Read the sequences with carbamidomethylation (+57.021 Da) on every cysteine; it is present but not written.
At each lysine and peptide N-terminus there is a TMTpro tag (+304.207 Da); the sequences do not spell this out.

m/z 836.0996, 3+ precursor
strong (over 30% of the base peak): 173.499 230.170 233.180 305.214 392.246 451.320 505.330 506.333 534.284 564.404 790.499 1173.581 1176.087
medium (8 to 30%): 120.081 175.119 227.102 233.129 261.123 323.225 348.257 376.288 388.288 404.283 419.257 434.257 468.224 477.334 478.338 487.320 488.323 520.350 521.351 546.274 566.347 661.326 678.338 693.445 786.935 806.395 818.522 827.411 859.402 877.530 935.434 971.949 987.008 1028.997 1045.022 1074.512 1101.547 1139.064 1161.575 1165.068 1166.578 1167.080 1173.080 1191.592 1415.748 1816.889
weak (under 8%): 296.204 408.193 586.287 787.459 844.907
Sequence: NDGSQERPYFMSPELK, 99%
Modifications: only the fixed ones
Chemical formula: C98[13C]14H174N24[15N]4O34S
Error: -2.0 ppm
Share of listed intensity explained: 37%
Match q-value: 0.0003
From protein: Choline transporter-like protein (Slc44a2, A0A8L2QQY0)
Location: 677-692
Measured neutral mass: 2505.277 Da
Order taken from the database: G3-S4, P8-M11
What each peak is: 451.320 is y1, 564.404 is y2, 693.445 is y3, 790.499 is y4, 877.530 is y5, 1415.748 is y9, 987.008 is y14(2+), 419.257 is b1, 534.284 is b2, 678.338 is b4, 806.395 is b5, 935.434 is b6, 546.274 is b7(2+), 971.949 is b14(2+), 1074.512 is b7-NH3, 586.287 is b8-NH3(2+), 408.193 is PYF internal, 120.081 is imm. F, 305.214 is cleaved tag

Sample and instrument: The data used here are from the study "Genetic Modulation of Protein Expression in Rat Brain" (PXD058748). Taxonomy: Rattus norvegicus. The digesting enzyme was trypsin. Data were collected with HCD fragmentation on Orbitrap Fusion.